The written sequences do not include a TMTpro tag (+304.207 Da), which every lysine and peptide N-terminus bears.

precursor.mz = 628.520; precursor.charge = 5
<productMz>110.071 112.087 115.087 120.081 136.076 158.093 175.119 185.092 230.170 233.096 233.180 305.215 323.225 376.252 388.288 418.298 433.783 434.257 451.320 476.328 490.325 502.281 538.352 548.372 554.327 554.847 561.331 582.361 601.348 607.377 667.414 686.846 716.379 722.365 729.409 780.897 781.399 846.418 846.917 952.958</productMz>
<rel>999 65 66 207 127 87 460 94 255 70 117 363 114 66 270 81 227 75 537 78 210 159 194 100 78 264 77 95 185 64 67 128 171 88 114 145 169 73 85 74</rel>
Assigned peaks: {"y(1) +R": 175.119, "b(1) +E": 434.257, "b(2) 2+ +K": 433.783, "b(3) 2+ +L": 490.325, "b(4) 2+ +E": 554.847, "y(1)-NH3": 158.093, "y(4)-CH4SO": 502.281, "y(5)-CH4SO": 601.348, "y(6)-CH4SO": 729.409, "immonium H": 110.071, "immonium R-NH3": 112.087, "whole tag": 305.215}
Candidate peptides:
1. EKLEMEM(ox)EAARHEHQVM(ox)LMR, doubtful, 35%
2. EKLEM(ox)EMEAARHEHQVM(ox)LMR, doubtful, 25%
3. EKLEMEMEAARHEHQVM(ox)LM(ox)R, doubtful, 15%
4. EKLEM(ox)EM(ox)EAARHEHQVMLMR, doubtful, 5%
The fragments leave the site open.
Measured neutral mass: 3137.564 Da

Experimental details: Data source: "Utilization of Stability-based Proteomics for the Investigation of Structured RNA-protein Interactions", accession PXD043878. Sample origin: Homo sapiens. Sample details: strain: LNCaP; material: nuclear lysate. Proteins were digested with trypsin. Fragmentation was carried out by HCD, with Orbitrap Exploris 480 as the instrument.